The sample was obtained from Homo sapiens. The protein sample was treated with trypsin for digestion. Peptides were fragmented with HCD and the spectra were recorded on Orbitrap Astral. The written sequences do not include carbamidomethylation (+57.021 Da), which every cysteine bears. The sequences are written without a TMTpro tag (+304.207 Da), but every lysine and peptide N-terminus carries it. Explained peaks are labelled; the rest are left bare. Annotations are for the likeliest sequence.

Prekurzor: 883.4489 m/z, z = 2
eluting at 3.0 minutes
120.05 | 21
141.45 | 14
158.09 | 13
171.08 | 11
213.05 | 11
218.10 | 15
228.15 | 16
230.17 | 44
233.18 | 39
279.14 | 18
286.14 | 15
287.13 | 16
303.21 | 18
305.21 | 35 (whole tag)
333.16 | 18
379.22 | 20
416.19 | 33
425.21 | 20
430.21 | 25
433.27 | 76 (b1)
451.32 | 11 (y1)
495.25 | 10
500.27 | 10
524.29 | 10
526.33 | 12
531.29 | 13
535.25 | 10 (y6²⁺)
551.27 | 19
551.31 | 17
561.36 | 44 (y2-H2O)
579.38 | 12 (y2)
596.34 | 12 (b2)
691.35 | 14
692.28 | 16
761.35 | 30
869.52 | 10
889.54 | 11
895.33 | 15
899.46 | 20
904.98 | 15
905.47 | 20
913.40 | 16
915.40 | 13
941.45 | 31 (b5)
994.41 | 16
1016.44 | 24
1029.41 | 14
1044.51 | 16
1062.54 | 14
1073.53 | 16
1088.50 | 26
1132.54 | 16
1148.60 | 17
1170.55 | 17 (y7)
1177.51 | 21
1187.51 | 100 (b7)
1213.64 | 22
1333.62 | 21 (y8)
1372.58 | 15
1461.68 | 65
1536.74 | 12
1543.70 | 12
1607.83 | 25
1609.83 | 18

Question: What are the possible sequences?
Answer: QYTEDMDQK - firm, 99%

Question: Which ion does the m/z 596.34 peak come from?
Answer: At m/z 596.34: b2, corresponding to the first 2 residues (QY), charge 1+.

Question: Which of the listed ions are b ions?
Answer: b1, b2, b5 and b7.